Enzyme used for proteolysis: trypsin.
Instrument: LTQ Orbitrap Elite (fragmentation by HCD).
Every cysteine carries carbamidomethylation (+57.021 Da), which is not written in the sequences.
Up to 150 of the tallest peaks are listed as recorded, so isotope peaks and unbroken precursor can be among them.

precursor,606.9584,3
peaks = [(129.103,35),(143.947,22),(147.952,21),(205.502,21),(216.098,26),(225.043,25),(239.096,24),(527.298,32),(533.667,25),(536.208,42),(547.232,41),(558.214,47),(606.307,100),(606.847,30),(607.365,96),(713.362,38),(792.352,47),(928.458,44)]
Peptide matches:
1) RIEQGESQVSDWQEK (90%)
Calculated mass: 1817.8544 Da | Measured neutral mass: 1817.853 Da | Order not shown by the fragments: R1-Q4, G5-E6, S7-Q8, S10-K15
Peak identities:
y6+ 792.352
b4+ 527.298
b6+ +GE 713.362
b8+ +SQ 928.458
y1-H2O+ 129.103